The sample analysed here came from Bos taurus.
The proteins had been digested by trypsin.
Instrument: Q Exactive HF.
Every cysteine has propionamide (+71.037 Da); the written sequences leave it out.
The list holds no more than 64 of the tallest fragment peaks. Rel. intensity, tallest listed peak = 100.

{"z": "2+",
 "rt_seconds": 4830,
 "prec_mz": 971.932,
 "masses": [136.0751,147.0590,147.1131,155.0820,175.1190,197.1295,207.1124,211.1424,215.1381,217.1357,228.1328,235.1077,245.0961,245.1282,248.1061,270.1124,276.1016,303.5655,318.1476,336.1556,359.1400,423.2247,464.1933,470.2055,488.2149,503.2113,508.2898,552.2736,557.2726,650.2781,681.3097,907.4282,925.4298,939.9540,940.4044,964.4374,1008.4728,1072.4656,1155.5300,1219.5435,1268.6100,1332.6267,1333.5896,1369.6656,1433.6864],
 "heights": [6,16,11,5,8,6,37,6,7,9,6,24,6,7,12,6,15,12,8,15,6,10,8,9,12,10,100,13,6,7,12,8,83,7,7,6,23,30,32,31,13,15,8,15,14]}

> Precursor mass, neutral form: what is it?
The calculation (m/z − 1.00728) × 2 returns 1941.849 Da.

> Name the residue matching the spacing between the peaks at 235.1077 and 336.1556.
Gap 101.0479: threonine (T), residue mass 101.0477.

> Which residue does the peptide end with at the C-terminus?
Lysine, written K.

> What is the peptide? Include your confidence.
SFTCTLFM(ox)PFEEFEK
Probability correct: 0.99
Lower-ranked matches: none found

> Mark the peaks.
y1 147.1131, internal TL-H2O 197.1295, a2 207.1124, internal TL 215.1381, internal PF-CO 217.1357, b2 235.1077, internal M(ox)P 245.0961, internal PF 245.1282, internal TC-CO 248.1061, internal TC 276.1016, b3-H2O 318.1476, b3 336.1556, y3 423.2247, internal PFEE 503.2113, y4 552.2736, y5 681.3097, y7-H2O 907.4282, y7 925.4298, y8-CH4SO 1008.4728, y8 1072.4656, y9 1219.5435, y10 1332.6267, y11-CH4SO 1369.6656, y11 1433.6864

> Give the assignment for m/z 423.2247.
m/z 423.2247, ion y3, the last 3 residues (FEK), charge 1+.